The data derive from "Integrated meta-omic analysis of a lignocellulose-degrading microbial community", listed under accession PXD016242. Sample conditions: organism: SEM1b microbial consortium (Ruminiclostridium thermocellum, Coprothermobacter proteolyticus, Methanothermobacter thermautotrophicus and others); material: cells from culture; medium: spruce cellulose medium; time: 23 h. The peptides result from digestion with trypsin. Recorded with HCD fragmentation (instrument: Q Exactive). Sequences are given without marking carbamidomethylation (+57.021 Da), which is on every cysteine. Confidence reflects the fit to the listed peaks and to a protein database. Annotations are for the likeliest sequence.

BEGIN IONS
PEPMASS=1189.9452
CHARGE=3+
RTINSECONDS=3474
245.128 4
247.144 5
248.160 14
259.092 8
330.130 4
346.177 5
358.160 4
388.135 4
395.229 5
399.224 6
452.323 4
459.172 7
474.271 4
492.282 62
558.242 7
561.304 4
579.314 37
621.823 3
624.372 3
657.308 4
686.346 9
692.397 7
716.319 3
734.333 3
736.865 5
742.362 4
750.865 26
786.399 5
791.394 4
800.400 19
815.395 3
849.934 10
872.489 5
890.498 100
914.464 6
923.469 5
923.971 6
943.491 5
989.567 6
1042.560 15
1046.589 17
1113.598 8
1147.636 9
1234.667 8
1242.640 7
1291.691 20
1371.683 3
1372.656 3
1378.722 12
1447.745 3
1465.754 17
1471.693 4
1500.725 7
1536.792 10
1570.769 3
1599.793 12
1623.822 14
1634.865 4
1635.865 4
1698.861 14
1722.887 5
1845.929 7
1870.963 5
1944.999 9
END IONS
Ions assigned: y2 +TK (248.160) | y3 +F (395.229) | y4 +P (492.282) | y5 +S (579.314) | y6 +L (692.397) | y8 +PT (890.498) | y9 +V (989.567) | y10 +G (1046.589) | y11 +T (1147.636) | y12 +S (1234.667) | y13 +G (1291.691) | y14 +S (1378.722) | y15 +S (1465.754) | y16 +A (1536.792) | y17 +S (1623.822) | y18 +V (1722.887) | b4 (452.323) | b6 +GD (624.372) | b9 +M[+15.9949]TA (943.491) | b10 +V (1042.560) | b11 +A (1113.598) | b12 +E (1242.640) | b12^2 (621.823) | b13 +E (1371.683) | b13^2 (686.346) | b14 +E (1500.725) | b14^2 (750.865) | b15 +V (1599.793) | b15^2 (800.400) | b16 +V (1698.861) | b16^2 (849.934) | b17 +F (1845.929) | b17^2 (923.469) | b18 +V (1944.999) | y4-18 (474.271) | y5-18 (561.304) | y8-18 (872.489) | y15-18 (1447.745) | b15-18^2 (791.394) | b16-64 (1634.865) | b17-18^2 (914.464) | int(PF) (245.128) | int(VF) (247.144) | int(EE) (259.092) | int(AEE) (330.130) | int(PFT) (346.177) | int(EEV) (358.160) | int(EEE) (388.135) | int(LLGD) (399.224) | int(AEEE) (459.172) | b17^2 isotope (923.971) | b16-64 isotope (1635.865)
Plausible peptides:
1. KPLLGDM[+15.9949]TAVAEEEVVFVSASSGSTGVPTLSPFTK: 0.99
PTMs: oxidation on M7
Monoisotopic mass: 3566.8066 Da
Precursor error: +2.0 ppm
Matched intensity: 92%
Bonds covered: 26 of 34
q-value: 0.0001
Protein: Phenylacetate--CoA ligase (Cthe_2792, A3DJ62)
Residues: 79-113
Order taken from the database: K1-L4, G5-D6, M7-A9, P28-T29, T34-K35